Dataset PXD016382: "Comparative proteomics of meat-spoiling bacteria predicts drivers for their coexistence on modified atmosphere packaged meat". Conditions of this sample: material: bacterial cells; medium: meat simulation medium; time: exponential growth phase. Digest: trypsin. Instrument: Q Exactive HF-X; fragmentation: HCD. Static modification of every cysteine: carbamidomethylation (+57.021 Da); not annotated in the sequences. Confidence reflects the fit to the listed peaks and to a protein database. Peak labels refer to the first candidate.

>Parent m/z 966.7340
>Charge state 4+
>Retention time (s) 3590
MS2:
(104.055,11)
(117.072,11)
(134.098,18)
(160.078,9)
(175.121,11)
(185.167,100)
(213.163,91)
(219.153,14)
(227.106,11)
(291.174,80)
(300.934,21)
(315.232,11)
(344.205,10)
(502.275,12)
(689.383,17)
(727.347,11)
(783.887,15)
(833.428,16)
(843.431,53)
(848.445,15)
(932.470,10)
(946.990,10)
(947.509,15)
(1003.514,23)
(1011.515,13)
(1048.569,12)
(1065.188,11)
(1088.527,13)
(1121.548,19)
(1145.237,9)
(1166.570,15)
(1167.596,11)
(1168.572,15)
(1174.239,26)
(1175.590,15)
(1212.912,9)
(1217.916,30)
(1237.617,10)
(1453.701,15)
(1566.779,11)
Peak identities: 175.121 is y1 +R, 689.383 is y6, 932.470 is y8 +NE, 1003.514 is y9 +A, 1166.570 is y10 +Y, 1453.701 is y13 +SEA, 727.347 is y13 2+, 1566.779 is y14 +I, 783.887 is y14 2+, 833.428 is y15 2+ +V, 946.990 is y17 2+ +NL, 1011.515 is y18 2+ +E, 1088.527 is y29 3+, 1121.548 is y30 3+ +V, 1145.237 is y31 3+ +A, 1174.239 is y32 3+ +S, 1217.916 is y33 3+ +M, 213.163 is b2 +VL, 344.205 is b3 +M, 502.275 is b5 +SA, 1237.617 is b12, 185.167 is a2, 104.055 is immonium M
Candidates, best first:
#1 VLMSAVANAEHNYDLDVENLVISEAYANEGPTMKR (fairly confident)
PTMs: none; Formula: C166H263N45O57S2; Explained intensity: 60%; Bonds covered: 16 of 34; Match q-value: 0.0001; Residues the ladder does not order: V1-L2, A7-N12, Y13-V17, N19-L20, S23-A25, N28-E29, G30-K34